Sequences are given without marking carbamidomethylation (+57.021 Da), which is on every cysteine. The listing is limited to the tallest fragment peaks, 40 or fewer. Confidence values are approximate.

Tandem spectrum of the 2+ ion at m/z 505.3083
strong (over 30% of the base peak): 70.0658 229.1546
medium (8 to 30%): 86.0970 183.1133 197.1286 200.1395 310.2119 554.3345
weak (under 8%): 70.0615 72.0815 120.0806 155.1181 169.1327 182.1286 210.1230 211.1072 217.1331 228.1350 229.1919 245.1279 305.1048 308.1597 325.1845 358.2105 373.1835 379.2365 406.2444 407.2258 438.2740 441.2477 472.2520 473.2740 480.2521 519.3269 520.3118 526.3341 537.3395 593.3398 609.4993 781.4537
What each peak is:
229.1546 y2 +PL
473.2740 y4 +PF
228.1350 b2 +QV
325.1845 b3 +P
537.3395 b5 +VL
781.4537 b7 +PF
358.2105 y3-H2O
210.1230 b2-H2O
211.1072 b2-NH3
308.1597 b3-NH3
406.2444 b4-H2O
407.2258 b4-NH3
519.3269 b5-H2O
520.3118 b5-NH3
200.1395 a2
169.1327 int. VP-CO
197.1286 int. VP
217.1331 int. PF-CO
245.1279 int. PF
310.2119 int. PVL
554.3345 int. PVLPF
70.0658 imm(P)
72.0815 imm(V)
86.0970 imm(L/I)
120.0806 imm(F)
Peptide call: QVPVLPFPL (95%)
Calculated monoisotopic mass: 1008.6008 Da; Share of listed intensity explained: 87%; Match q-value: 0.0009; Source protein: Apolipophorin (PSYICH_LOCUS3168, A0A9P0CET2); Protein positions: 971-979; Protein's organism: Psylliodes chrysocephalus; Observed mass: 1008.602 Da; Order taken from the database: Q1-V2, V4-L5, P6-F7, P8-L9

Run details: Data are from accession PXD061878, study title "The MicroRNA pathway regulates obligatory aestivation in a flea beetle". Species: Psylliodes chrysocephalus. The sample: material: whole body, adult females (pool of 4). Digestion: trypsin. How were the spectra acquired? On Q Exactive, using HCD.